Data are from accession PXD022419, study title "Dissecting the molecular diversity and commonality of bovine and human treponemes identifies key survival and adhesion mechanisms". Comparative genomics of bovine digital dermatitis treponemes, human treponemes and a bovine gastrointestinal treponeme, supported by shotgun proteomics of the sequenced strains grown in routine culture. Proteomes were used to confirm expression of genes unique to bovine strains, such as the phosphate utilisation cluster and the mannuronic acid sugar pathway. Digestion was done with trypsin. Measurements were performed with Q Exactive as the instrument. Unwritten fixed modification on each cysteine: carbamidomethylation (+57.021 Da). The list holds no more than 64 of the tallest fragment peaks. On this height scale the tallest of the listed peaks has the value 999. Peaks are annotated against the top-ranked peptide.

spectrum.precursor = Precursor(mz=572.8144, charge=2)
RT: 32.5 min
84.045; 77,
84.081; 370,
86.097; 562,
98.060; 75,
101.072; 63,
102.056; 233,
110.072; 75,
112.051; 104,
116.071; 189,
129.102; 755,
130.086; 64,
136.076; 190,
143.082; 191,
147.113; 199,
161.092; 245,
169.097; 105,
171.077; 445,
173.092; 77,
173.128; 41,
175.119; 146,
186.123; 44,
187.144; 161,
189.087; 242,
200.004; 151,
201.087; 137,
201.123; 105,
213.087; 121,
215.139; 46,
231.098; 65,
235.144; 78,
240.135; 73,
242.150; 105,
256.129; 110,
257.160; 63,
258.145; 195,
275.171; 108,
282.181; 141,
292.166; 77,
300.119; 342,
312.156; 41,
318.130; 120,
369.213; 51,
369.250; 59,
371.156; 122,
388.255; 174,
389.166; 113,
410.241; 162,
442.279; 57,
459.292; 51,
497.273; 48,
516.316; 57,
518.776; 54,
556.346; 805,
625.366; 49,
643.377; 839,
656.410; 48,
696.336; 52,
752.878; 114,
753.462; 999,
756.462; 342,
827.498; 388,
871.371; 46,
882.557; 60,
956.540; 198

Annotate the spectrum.
E-H2O immonium (84.045); K-NH3 immonium (84.081); L/I immonium (86.097); Q immonium (101.072); E immonium (102.056); y1-H2O+ (129.102); y1-NH3+ (130.086); y1+ (147.113); a2+ (161.092); internal-PA (169.097); b2-H2O+ (171.077); internal-EA-CO (173.092); internal-LS-CO (173.128); b2+ (189.087); internal-EA (201.087); internal-LS (201.123); internal-TE-H2O (213.087); internal-TE (231.098); internal-LQ (242.150); internal-SPA (256.129); y2-H2O+ (257.160); y2-NH3+ (258.145); y2+ (275.171); internal-PAL (282.181); b3-H2O+ (300.119); b3+ (318.130); internal-ALSP (369.213); b4-H2O+ (371.156); y3+ (388.255); b4+ (389.166); internal-PALQ (410.241); y4+ (459.292); y5+ (556.346); y6-H2O+ (625.366); y6+ (643.377); y7+ (756.462); y8+ (827.498); y9+ (956.540)

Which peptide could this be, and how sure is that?
#1 STEALSPALQK - 0.99

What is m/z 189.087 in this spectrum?
m/z: 189.087 | Ion: b2+ | Description: the first 2 residues (ST), charge 1+

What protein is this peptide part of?
Flavin-dependent thymidylate synthase (thyX, A0AAE6IWR5, Treponema phagedenis), residues 132 to 142.

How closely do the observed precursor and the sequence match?
The calculated m/z comes out at 572.8141, for an error of +0.6 ppm.